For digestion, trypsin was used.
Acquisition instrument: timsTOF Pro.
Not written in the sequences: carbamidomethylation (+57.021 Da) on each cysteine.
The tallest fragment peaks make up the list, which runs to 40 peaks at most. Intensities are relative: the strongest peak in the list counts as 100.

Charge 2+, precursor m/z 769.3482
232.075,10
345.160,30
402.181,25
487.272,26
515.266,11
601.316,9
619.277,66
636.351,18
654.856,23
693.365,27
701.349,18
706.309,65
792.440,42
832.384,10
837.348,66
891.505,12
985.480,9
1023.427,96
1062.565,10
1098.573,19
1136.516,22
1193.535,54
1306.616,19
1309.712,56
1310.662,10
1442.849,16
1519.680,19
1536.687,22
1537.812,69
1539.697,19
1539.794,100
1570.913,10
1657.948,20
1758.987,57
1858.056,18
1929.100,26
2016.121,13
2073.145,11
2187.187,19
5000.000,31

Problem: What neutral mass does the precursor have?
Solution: 1536.682 Da, found by subtracting 1.00728 from the m/z and multiplying the difference by 2.

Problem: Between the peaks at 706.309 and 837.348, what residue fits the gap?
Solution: The separation is 131.039, consistent with methionine (M) at residue mass 131.040.

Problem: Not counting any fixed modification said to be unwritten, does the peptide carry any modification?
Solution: No modifications to list.

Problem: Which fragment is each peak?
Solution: y5 = 619.277, y6 +S = 706.309, y7 +M = 837.348, y8 +W = 1023.427, y9 +L = 1136.516, y10 +G = 1193.535, y11 +L = 1306.616, b2 +CA = 232.075, b3 +L = 345.160, b4 +G = 402.181, b5 +L = 515.266, b6 +W = 701.349, b7 +M = 832.384, a5 = 487.272

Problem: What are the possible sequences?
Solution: CALGLWMSPEDMK - 0.99